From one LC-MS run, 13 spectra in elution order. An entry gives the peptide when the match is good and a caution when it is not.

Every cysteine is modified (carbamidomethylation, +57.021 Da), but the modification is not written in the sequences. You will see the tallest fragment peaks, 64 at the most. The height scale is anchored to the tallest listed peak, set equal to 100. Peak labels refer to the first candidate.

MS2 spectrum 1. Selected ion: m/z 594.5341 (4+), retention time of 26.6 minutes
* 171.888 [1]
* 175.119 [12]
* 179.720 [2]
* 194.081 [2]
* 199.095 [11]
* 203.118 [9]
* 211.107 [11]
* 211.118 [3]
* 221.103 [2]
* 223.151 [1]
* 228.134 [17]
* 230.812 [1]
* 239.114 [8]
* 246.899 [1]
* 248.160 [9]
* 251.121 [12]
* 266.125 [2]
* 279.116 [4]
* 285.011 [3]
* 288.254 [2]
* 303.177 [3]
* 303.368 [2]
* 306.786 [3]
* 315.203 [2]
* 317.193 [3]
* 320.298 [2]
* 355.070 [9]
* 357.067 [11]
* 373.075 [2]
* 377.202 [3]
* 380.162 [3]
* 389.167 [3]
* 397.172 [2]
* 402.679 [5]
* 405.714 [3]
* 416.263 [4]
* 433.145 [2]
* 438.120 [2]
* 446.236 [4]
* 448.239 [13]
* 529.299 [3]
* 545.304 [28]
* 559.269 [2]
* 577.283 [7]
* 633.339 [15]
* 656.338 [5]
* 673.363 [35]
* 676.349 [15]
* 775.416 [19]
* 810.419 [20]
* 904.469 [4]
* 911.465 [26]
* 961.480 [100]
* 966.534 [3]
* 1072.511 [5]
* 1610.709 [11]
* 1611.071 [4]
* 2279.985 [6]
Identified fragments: none
First choice: unknown
Precursor neutral mass: 2374.107 Da
Part of the spectrum fits: VQGEVVEAETK, charge 2, m/z 594.81; its peaks: b2 228.134, y2 248.160, y3 377.202, y4 448.239, y5 577.283, y6 676.349, y7 775.416, y9 961.480

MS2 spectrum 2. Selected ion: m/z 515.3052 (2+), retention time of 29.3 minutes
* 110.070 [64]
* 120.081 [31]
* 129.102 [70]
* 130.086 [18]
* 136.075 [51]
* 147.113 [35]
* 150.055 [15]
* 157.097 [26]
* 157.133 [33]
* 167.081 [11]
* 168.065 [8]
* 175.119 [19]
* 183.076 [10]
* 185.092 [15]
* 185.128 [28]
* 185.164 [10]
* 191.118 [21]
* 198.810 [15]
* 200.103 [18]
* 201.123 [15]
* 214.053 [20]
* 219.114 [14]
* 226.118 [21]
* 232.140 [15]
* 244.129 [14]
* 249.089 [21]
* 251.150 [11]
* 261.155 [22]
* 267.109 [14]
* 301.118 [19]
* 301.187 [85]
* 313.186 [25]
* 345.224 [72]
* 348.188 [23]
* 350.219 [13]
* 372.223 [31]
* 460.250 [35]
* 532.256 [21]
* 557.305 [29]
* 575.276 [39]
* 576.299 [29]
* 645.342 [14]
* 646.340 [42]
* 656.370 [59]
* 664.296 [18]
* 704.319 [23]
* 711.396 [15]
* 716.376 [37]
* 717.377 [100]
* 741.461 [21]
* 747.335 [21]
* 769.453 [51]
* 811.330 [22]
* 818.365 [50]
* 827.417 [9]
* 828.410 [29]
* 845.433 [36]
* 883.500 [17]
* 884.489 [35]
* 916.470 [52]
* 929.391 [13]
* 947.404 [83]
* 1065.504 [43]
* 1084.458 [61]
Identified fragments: none
First choice: unknown
Precursor neutral mass: 1028.596 Da
Part of the spectrum fits: TM[+15.9949]VIHENEDDLGR, charge 3, m/z 515.57; its peaks: y1 175.119, y2 232.140, b2 249.089, y3 345.224, y4 460.250, y5 575.276, y6 704.319, y7 818.365, y8 947.404

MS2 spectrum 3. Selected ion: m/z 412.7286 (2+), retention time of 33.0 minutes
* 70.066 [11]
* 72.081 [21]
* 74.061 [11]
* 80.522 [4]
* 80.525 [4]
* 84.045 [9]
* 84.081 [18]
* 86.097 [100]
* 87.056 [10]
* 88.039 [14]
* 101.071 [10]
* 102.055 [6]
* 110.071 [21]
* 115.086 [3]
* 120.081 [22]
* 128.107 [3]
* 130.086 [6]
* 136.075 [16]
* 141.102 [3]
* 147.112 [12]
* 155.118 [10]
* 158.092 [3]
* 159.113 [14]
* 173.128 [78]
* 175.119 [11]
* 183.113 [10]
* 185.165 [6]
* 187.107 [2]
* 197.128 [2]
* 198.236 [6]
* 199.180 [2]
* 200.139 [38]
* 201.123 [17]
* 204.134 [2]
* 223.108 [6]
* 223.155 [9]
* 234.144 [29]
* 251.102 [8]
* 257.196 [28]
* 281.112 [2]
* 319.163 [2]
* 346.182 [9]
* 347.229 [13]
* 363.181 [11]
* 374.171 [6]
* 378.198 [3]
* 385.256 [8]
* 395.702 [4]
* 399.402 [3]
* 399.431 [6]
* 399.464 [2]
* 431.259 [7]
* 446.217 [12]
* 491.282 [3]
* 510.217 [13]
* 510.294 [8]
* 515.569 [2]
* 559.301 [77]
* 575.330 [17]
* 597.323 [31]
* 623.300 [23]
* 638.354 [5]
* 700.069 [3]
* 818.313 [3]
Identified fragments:
- 147.112: y1
- 204.134: y2
- 378.198: y4
- 491.282: y5
- 638.354: y6
- 187.107: b2
- 130.086: y1-NH3
- 159.113: a2
- 72.081: immonium V
- 84.081: immonium K-NH3
- 86.097: immonium L/I
- 120.081: immonium F
First choice: SVFLSSGK 0.60; NLSYLSK 0.15
More than one sequence is compatible with the scan.
Precursor neutral mass: 823.443 Da

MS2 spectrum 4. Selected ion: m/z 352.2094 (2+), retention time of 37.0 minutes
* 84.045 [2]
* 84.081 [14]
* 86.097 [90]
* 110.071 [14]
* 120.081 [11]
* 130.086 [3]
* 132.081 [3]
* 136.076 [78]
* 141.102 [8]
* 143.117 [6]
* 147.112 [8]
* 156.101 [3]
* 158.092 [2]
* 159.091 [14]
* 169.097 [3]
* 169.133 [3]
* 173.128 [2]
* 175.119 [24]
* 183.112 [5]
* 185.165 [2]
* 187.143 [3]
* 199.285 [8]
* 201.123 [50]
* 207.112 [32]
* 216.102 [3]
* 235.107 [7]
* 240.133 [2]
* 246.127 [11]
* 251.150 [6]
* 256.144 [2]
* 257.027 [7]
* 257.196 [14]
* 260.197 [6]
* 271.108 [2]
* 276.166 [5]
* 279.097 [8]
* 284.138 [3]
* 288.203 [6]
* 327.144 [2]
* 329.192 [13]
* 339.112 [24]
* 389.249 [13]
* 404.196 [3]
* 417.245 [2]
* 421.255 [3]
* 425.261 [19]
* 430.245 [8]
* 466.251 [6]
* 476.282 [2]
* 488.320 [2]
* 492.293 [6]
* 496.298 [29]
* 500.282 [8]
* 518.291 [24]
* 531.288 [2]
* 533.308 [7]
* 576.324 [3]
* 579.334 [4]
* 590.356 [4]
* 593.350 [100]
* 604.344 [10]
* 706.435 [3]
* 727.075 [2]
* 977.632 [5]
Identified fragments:
- 147.112: y1
- 389.249: y4
- 476.282: y5
- 533.308: y6
- 604.344: y7
- 500.282: b6
- 130.086: y1-NH3
- 143.117: a2
- 84.081: immonium K-NH3
First choice: VAGSKGGK 0.75; VAMAALK 0.10
More than one sequence is compatible with the scan.
Precursor neutral mass: 702.404 Da
Further peaks fit a co-eluting peptide: AYDIPAHLR, charge 3, m/z 352.52; its peaks: y1 175.119, b2 235.107, y2 288.203, y3 425.261, y4 496.298, y5 593.350, y6 706.435

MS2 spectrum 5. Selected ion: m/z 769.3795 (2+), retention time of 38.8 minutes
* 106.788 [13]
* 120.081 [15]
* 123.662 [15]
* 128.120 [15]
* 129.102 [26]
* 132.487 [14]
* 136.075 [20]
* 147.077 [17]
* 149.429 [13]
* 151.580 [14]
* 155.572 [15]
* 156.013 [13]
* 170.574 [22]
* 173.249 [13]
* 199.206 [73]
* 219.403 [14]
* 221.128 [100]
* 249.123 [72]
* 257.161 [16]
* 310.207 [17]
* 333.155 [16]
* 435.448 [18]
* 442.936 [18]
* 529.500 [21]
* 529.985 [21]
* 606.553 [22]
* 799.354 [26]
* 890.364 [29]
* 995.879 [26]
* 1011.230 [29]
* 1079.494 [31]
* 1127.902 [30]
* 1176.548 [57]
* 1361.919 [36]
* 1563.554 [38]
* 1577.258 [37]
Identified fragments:
- 1079.494: y10
- 1176.548: y11
- 249.123: b2
- 129.102: y1-H2O
- 221.128: a2
- 120.081: immonium F
First choice: TFLPTSNSVSNNEK 0.60
Precursor neutral mass: 1536.744 Da

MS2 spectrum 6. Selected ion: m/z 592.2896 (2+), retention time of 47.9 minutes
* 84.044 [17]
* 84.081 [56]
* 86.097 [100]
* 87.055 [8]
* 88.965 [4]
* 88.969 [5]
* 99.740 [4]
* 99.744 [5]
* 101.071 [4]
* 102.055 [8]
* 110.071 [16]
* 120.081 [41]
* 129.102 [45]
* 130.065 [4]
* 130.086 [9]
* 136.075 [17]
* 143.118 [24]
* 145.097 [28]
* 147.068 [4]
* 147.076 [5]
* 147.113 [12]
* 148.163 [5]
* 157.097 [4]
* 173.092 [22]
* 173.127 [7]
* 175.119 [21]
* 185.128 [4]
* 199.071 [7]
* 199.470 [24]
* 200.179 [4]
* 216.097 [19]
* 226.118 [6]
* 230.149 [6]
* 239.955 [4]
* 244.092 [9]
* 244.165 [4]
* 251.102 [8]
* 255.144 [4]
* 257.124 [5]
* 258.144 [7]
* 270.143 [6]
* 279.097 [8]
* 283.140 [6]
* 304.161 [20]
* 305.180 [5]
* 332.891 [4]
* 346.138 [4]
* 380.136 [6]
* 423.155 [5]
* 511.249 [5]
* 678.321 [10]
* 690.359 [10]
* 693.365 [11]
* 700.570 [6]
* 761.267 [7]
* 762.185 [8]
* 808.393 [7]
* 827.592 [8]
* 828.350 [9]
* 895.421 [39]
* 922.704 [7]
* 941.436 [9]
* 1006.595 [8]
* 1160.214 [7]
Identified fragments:
- 175.119: y1
- 304.161: y2
- 828.350: y6
- 941.436: y7
- 226.118: b2-NH3
- 84.044: immonium E-H2O
- 84.081: immonium K-NH3
- 86.097: immonium L/I
- 87.055: immonium N
- 102.055: immonium E
- 120.081: immonium F
First choice: KNIFDFDER 0.75
Precursor neutral mass: 1182.565 Da

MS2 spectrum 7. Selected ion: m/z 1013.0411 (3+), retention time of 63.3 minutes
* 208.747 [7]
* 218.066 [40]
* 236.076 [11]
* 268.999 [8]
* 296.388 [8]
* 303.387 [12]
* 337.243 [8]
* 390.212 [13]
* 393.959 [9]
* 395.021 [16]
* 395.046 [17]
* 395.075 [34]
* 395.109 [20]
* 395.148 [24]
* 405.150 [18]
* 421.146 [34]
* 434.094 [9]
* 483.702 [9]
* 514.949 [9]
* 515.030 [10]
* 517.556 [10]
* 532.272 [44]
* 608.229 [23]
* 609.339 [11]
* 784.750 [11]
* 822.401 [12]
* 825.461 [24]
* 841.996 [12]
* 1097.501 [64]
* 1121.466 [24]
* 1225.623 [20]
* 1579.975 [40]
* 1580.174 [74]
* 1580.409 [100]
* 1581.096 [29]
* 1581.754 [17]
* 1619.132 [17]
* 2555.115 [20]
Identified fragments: none
First choice: unknown
Precursor neutral mass: 3036.101 Da

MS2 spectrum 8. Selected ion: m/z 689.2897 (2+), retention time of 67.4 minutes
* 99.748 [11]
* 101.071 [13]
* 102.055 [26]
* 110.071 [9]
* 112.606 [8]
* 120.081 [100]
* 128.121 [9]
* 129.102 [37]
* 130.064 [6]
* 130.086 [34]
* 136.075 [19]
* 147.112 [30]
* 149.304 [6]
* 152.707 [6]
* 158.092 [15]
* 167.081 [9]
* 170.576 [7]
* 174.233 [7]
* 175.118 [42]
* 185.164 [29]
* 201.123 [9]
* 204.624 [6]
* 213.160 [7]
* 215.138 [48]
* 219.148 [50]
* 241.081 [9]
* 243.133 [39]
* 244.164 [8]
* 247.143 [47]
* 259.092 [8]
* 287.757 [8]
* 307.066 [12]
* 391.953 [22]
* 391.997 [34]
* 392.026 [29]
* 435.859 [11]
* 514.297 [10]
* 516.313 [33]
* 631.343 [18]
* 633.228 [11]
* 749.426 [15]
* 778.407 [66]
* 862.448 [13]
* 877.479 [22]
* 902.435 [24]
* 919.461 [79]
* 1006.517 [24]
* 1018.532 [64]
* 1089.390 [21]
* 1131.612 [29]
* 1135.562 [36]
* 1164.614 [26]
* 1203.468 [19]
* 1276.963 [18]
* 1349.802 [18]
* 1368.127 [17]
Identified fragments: none
First choice: no reliable match
Precursor neutral mass: 1376.565 Da

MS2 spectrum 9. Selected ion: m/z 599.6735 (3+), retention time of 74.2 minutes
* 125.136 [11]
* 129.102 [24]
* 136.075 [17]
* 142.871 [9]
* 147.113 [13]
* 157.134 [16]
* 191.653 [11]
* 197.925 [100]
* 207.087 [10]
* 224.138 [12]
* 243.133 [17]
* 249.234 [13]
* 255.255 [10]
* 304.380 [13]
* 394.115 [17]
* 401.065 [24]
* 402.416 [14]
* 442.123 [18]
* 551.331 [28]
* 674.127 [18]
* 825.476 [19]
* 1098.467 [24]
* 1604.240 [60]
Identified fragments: none
First choice: unassigned
Precursor neutral mass: 1795.999 Da

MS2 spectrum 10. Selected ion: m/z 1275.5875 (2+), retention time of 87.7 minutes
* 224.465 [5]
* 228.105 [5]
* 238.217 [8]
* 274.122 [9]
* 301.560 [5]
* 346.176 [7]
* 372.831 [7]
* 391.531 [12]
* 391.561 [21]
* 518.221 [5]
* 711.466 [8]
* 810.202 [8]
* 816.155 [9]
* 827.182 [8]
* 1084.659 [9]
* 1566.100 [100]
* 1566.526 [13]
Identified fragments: none
First choice: no confident match
Precursor neutral mass: 2549.160 Da

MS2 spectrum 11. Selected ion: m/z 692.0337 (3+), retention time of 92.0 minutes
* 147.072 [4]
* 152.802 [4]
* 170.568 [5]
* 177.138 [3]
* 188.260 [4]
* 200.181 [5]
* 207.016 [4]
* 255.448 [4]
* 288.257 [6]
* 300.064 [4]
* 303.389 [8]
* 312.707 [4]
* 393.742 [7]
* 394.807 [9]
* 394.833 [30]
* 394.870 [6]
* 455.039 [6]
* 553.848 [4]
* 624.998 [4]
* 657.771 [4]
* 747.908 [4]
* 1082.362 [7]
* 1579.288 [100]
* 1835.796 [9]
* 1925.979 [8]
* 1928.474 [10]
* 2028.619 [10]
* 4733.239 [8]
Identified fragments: none
First choice: no peptide assigned
Precursor neutral mass: 2073.079 Da

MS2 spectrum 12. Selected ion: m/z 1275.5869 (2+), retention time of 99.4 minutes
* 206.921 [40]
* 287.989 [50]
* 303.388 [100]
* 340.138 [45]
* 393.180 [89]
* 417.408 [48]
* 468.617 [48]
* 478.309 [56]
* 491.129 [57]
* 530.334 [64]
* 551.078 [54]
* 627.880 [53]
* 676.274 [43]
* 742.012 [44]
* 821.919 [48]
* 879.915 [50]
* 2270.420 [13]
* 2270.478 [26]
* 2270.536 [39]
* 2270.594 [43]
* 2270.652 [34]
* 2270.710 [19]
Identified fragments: none
First choice: unidentified
Precursor neutral mass: 2549.159 Da

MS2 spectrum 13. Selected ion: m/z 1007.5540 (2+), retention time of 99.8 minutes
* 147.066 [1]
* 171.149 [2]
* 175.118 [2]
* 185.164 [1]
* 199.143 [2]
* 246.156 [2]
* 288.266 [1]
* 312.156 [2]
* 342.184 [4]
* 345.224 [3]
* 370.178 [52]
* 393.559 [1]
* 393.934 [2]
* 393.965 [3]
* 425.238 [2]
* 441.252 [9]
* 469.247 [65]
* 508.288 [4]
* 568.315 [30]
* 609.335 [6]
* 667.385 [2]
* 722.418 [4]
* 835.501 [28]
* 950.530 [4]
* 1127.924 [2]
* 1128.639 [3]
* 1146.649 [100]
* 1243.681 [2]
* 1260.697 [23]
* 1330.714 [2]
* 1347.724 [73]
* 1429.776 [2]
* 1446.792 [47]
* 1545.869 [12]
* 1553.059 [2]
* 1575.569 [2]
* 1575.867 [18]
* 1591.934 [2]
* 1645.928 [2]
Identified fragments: none
First choice: no peptide assigned
Precursor neutral mass: 2013.093 Da

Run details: organism=Schistosoma mansoni. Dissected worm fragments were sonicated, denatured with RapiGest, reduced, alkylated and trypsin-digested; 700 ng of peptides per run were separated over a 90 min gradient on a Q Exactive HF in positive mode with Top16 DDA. Experimental condition: material: esophageal fragment of adult worm; time: adult, 45 days after mouse infection. enzyme=trypsin. Instrument = Q Exactive HF.